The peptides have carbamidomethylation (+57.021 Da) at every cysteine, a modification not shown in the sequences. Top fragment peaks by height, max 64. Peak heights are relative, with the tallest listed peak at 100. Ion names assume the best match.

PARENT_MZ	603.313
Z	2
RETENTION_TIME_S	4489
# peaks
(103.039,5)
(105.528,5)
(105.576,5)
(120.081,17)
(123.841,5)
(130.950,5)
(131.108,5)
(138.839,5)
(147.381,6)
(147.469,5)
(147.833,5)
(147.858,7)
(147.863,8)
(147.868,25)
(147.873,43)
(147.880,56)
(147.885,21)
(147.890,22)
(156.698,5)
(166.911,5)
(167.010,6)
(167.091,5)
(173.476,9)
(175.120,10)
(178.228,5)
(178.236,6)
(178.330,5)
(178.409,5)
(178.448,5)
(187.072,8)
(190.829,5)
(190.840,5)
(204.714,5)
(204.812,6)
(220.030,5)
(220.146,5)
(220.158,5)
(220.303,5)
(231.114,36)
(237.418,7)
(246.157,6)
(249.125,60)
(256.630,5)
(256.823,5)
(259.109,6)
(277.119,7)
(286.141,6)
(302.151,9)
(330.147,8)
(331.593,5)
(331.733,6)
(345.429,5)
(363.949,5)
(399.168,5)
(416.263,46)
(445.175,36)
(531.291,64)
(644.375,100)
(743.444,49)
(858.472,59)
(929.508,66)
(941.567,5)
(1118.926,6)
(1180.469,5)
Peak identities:
175.120	y1 +R
246.157	y2 +A
416.263	y4 +AV
531.291	y5 +D
644.375	y6 +L
743.444	y7 +V
858.472	y8 +D
929.508	y9 +A
277.119	b2 +EF
259.109	b2-H2O
330.147	b3-H2O
445.175	b4-H2O
249.125	a2
187.072	int AD
286.141	int ADV
120.081	imm(F)
Sequences that fit: {"EFADVLDAVAR": "99%"}
Modifications: none
Formula: C53H84N14O18
Theoretical neutral mass: 1204.6088 Da
Explained intensity: 56%
Cleavages seen: 8 of 10
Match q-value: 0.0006
Protein's organism: Nitratidesulfovibrio vulgaris
Precursor neutral mass: 1204.611 Da
Stretches of unproven order: E1-F2, A8-V9

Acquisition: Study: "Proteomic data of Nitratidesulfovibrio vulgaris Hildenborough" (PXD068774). The sample is from Nitratidesulfovibrio vulgaris str. Hildenborough. Conditions of this sample: strain: Hildenborough DSM 644; material: whole cell pellet; treatment: no sulfamethoxazole; dose: 0 µM; medium: hydrogen, acetate, sulfate; time: day 31, late stationary phase; extract: tryptic digest of crude extract. Digestion of the proteins employed trypsin. For these measurements the instrument was Orbitrap Fusion and fragmentation was done by HCD.